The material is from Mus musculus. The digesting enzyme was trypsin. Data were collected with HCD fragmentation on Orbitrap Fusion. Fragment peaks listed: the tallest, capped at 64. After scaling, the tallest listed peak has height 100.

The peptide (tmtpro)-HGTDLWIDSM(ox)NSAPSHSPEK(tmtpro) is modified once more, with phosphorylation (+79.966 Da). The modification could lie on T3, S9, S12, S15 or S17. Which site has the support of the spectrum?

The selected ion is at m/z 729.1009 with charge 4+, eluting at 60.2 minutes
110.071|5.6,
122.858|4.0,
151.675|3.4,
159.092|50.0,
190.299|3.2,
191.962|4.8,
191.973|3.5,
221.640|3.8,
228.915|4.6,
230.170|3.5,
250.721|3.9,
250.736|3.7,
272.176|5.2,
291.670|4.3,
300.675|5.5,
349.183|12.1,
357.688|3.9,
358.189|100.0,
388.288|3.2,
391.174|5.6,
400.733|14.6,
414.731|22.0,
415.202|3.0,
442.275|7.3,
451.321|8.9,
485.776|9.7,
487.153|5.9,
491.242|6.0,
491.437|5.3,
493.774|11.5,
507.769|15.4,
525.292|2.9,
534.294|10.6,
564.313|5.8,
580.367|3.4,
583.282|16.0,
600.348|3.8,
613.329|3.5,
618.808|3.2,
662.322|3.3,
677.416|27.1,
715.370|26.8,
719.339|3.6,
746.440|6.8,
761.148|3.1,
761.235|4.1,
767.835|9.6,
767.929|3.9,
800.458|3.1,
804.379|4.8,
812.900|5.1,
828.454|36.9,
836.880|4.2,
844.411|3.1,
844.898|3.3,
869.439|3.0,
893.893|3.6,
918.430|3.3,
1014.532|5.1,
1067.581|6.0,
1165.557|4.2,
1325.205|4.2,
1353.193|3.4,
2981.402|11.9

y5^2+ at 491.242 and y4 at 844.411 can be explained by S17 but not by S15. ion(s): y5^2+ at 491.242, y7^2+ at 583.282 and y7 at 1165.557 | fits: S17 | does not fit: S12. A fit to y5^2+ at 491.242, y7^2+ at 583.282 and y7 at 1165.557 is obtained with S17 and not with S9. S17 bears the modification, and the peptide is (tmtpro)-HGTDLWIDSM(ox)NSAPSHS(ph)PEK(tmtpro).

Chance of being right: 99%
Marked peaks: b4^2+ at 358.19 | imm. W at 159.09 | b5 at 828.45 | y3 at 677.42 | b4 at 715.37 | b5^2+ at 414.73 | y7^2+ at 583.28 | b6^2+ at 507.77 | b4-H2O^2+ at 349.18 | y7-H3PO4^2+ at 534.29 | y1 at 451.32 | b1 at 442.28 | y4-H3PO4 at 746.44 | y5^2+ at 491.24 | y7-H3PO4 at 1067.58 | b7^2+ at 564.31 | imm. H at 110.07 | b3^2+ at 300.68 | b6 at 1014.53 | b3-H2O^2+ at 291.67 | y7 at 1165.56 | b3 at 600.35 | b1^2+ at 221.64 | y13^2+ at 893.89 | y10^2+ at 719.34 | y9-H3PO4^2+ at 613.33 | y2 at 580.37 | y13-H3PO4^2+ at 844.90 | y9^2+ at 662.32 | y8^2+ at 618.81 | y4 at 844.41 | a5 at 800.46